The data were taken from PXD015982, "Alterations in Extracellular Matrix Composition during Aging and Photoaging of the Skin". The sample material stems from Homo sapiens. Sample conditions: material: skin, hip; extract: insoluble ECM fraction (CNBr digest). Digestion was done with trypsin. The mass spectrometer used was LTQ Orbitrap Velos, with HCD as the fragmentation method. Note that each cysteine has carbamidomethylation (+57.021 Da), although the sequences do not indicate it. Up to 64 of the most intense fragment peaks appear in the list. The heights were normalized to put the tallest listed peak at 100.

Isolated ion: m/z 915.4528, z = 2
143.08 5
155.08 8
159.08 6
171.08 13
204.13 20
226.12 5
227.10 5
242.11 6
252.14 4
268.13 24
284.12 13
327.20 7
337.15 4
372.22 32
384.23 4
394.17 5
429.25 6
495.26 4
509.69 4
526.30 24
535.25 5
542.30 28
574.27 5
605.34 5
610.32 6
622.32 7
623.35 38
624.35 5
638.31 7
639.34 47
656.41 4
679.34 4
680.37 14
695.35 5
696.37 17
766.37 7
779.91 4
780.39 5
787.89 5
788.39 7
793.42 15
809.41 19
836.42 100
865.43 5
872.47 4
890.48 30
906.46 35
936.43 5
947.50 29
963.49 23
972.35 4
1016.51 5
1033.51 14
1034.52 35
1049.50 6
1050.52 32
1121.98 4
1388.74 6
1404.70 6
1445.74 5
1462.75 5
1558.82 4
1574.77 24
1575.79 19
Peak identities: 143.08 int. GP[Oxidation]-CO, 155.08 int. GP, 159.08 b2, 171.08 int. GP[Oxidation], 204.13 y2, 226.12 int. GPA, 227.10 int. P[Oxidation]P[Oxidation], 242.11 int. GPS, 252.14 int. GPP, 268.13 int. P[Oxidation]GP, 284.12 int. GP[Oxidation]P[Oxidation], 372.22 y4, 429.25 y5, 526.30 y6, 623.35 y7, 624.35 y7+i, 680.37 y8, 779.91 y18(2+), 793.42 y9, 836.42 y19(2+), 890.48 y10, 906.46 precursor-H2O(2+), 947.50 y11, 1016.51 y12-H2O, 1034.52 y12, 1445.74 y17
First choice: TGP[Oxidation]P[Oxidation]GPSGISGPP[Oxidation]GPPGPAGK
Confidence: 0.25
Other possibilities: TGP[Oxidation]P[Oxidation]GPSGISGPPGPP[Oxidation]GPAGK, probability 0.15; TGPP[Oxidation]GP[Oxidation]SGISGPP[Oxidation]GPPGPAGK, probability 0.15; TGPP[Oxidation]GP[Oxidation]SGISGPPGPP[Oxidation]GPAGK, probability 0.10; other, probability 0.35